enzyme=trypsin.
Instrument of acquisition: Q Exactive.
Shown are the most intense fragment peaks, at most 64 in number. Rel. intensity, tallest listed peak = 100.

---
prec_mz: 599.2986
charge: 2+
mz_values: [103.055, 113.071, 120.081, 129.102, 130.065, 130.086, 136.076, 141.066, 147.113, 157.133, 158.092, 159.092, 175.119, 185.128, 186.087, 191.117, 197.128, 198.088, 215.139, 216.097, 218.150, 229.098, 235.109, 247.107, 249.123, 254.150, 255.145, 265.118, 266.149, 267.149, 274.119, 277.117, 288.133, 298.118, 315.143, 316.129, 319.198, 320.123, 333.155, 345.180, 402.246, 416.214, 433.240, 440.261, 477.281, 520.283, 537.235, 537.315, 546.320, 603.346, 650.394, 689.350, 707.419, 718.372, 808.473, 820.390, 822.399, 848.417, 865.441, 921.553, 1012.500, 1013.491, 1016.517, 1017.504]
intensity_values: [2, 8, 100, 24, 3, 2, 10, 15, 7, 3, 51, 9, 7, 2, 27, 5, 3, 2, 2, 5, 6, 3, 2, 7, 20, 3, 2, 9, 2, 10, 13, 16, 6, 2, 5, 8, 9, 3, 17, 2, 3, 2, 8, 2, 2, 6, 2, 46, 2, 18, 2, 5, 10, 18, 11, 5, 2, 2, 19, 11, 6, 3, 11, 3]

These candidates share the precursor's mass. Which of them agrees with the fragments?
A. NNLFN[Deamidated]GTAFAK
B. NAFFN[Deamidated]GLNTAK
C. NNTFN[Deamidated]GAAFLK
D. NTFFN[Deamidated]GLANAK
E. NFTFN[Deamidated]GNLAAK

B
Matched b and y fragment ions: 2 for A, 11 for B, 1 for C, 3 for D and 2 for E.

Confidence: 99%
Fragment assignments:
Imm-F: 120.081
y1-H2O: 129.102
y1-NH3: 130.086
y1: 147.113
a2: 158.092
b2: 186.087
int. NT-H2O: 198.088
int. NT: 216.097
y2: 218.150
b3-H2O: 315.143
b3-NH3: 316.129
y3: 319.198
int. FN[Deamidated]G: 320.123
b3: 333.155
y4-NH3: 416.214
y4: 433.240
y5: 546.320
y6: 603.346
y7: 718.372
y8-NH3: 848.417
y8: 865.441
y9: 1012.500